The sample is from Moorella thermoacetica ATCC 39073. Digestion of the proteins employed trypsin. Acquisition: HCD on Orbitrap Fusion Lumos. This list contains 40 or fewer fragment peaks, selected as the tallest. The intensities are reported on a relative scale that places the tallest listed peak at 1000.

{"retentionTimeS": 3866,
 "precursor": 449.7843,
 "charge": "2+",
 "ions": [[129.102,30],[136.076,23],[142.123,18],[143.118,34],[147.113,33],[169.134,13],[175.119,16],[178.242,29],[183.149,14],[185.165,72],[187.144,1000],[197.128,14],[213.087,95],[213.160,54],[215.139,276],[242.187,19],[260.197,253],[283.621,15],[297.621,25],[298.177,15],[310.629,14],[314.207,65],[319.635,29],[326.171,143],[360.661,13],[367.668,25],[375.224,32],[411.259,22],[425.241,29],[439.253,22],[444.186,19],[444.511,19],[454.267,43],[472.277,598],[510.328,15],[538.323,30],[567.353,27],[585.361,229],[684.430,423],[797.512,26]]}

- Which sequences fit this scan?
  TLVLPDLK (99%)

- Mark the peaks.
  {"129.102": "y1-H2O", "147.113": "y1", "185.165": "internal LV-CO", "187.144": "a2", "197.128": "b2-H2O", "213.087": "internal PD", "213.160": "internal LV", "215.139": "b2", "242.187": "y2-H2O", "260.197": "y2", "314.207": "b3", "326.171": "internal LPD", "375.224": "y3", "425.241": "internal VLPD", "439.253": "internal LPDL", "454.267": "y4-H2O", "472.277": "y4", "567.353": "y5-H2O", "585.361": "y5", "684.430": "y6", "797.512": "y7"}

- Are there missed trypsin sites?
  It has none.

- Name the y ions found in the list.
  y1, y2, y3, y4, y5, y6 and y7.